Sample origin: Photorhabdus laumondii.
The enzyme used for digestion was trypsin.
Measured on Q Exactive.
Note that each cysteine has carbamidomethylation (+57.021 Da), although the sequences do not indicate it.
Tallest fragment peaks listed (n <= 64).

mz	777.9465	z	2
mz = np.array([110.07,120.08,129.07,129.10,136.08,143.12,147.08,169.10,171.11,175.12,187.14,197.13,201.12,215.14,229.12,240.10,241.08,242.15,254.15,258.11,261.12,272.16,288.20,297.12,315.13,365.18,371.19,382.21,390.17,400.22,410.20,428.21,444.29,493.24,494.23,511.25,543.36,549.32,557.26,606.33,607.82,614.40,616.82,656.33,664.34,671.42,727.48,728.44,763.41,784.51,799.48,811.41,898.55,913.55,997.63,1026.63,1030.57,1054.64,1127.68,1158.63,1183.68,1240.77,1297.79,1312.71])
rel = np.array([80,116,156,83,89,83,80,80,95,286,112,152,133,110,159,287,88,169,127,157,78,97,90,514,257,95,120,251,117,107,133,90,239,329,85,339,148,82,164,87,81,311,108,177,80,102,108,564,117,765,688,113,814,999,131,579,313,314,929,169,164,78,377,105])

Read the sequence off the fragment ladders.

Precursor neutral mass is 1553.878 Da (m/z 777.9465, charge state 2+).

y series, C-terminal residue first, counted from water plus a proton (19.018):
y1 175.12: +156.10 = R
y2 288.20: +113.08 = L/I
y ion 444.29: +156.09 = a gap that fits R, or G + V (order open)
y ion 543.36: +99.07 = V
y ion 614.40: +71.04 = A
y ion 727.48: +113.08 = L/I
y ion 784.51: +57.03 = G
y ion 913.55: +129.04 = E
y ion 1026.63: +113.08 = L/I
y ion 1127.68: +101.05 = T
y ion 1240.77: +113.09 = L/I
y ion 1297.79: +57.02 = G
MH+ - last y ion: 257.10 = a gap that fits C(+57.02) + P, or E + Q (order open)

The b-ion series, read from the N-terminus, with a start of 1.007 (one proton):
b2 258.11: +257.10 = a gap that fits A + W, or C(+57.02) + P, or E + Q (order open)
b3 315.13: +57.02 = G
b4 428.21: +113.08 = L/I

These singly charged ions give only part of the sequence: [gap 257.10]GLTLEGLAV[gap 156.09]LR. Any L could be I.

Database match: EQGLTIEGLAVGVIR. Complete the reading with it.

257.10 Da is EQ, whose residues add up to 257.101.
156.09 Da is GV, whose residues add up to 156.090.
Its calculated mass is 1553.878 Da, and the precursor gives 1553.878.

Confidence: firm, 99%
Peak identities:
143.12,GL-CO internal
171.11,GL internal
175.12,y1+
187.14,LT-CO internal
197.13,LT-H2O internal
215.14,LT internal
240.10,b2-H2O+
241.08,b2-NH3+
254.15,GLT-H2O internal
258.11,b2+
272.16,GLT internal
288.20,y2+
297.12,b3-H2O+
315.13,b3+
400.22,a4+
410.20,b4-H2O+
428.21,b4+
444.29,y4+
511.25,b5-H2O+
543.36,y5+
614.40,y6+
727.48,y7+
784.51,y8+
913.55,y9+
1026.63,y10+
1127.68,y11+
1240.77,y12+
1297.79,y13+
Probably mixed in: AAVEEGVVAGGGVALVR, charge 2, m/z 777.44; its peaks: b3+ 242.15, b4+ 371.19, b6+ 557.26, b7+ 656.33, y7+ 671.42, y8+ 728.44, y9+ 799.48, y10+ 898.55, y11+ 997.63, y12+ 1054.64, y13+ 1183.68, y14+ 1312.71